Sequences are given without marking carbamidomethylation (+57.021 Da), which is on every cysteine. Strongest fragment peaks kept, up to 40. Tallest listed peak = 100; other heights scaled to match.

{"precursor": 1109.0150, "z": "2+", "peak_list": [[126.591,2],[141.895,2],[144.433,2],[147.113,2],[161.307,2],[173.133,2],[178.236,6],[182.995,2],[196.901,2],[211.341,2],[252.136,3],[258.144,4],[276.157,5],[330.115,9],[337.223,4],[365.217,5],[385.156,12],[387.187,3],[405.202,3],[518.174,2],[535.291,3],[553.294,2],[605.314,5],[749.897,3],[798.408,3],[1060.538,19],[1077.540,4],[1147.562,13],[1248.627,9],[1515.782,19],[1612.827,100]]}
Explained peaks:
1612.827 → y15
1515.782 → y14
1060.538 → y9
1147.562 → y10
1248.627 → y11
330.115 → b3
605.314 → y5
276.157 → y2
365.217 → int(PPGL)
258.144 → y2-H2O
798.408 → y15-NH3 2+
405.202 → y3
387.187 → y3-H2O
252.136 → int(PPG)
518.174 → b5
147.113 → y1
Peptide call: [Gln->pyro-Glu]-QMSMGSPPGLTSPLNMSIEEK
Confidence: 99%
Precursor mass error: -0.4 ppm
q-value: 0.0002
Precursor neutral mass: 2216.015 Da
Order not fixed by the main ion series: Q1-S3, M4-G5, P8-L10, P13-M16, S17-I18

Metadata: The study's record names Spodoptera frugiperda and Trichoplusia ni. Sample conditions: strain: High Five; material: cells; extract: tryptic peptides, high pH reversed-phase prefractionated; method: MaxQuant Andromeda peak list, HCD FTMS. Digested with trypsin. Charge deconvolution was applied to those fragments whose charge was readable.